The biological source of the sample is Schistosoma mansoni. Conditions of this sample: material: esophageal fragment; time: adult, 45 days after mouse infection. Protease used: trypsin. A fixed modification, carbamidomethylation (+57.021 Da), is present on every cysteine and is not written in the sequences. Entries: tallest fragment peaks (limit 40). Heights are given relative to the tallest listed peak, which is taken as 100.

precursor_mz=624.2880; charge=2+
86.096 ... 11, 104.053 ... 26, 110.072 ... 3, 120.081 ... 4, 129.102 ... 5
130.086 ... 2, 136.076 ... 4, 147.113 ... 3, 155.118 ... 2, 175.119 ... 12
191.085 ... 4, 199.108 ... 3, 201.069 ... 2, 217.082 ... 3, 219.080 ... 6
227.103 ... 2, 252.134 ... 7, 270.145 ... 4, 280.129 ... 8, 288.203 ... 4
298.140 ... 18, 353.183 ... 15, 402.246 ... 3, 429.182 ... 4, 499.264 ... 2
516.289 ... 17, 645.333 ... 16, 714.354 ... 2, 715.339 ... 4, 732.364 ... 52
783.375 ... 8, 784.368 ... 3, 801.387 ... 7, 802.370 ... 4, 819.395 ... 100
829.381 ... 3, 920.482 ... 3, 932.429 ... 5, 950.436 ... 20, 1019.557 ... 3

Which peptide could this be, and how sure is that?
(pyro)-QSVMSSENNLR [confident]

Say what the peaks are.
86.10 -> imm(L/I), 104.05 -> imm(M), 175.12 -> y1, 191.09 -> MS-CO internal, 201.07 -> MS-H2O internal, 217.08 -> SE internal, 219.08 -> MS internal, 270.15 -> a3, 280.13 -> b3-H2O, 288.20 -> y2, 298.14 -> b3, 402.25 -> y3, 429.18 -> b4, 499.26 -> y4-NH3, 516.29 -> y4, 645.33 -> y5, 714.35 -> y6-H2O, 715.34 -> y6-NH3, 732.36 -> y6, 801.39 -> y7-H2O, 802.37 -> y7-NH3, 819.40 -> y7, 932.43 -> y8-H2O, 950.44 -> y8

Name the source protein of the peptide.
ATP-dependent 6-phosphofructokinase (PFK, Q27778), residues 400 to 410; number of other genes with the same peptide: 1.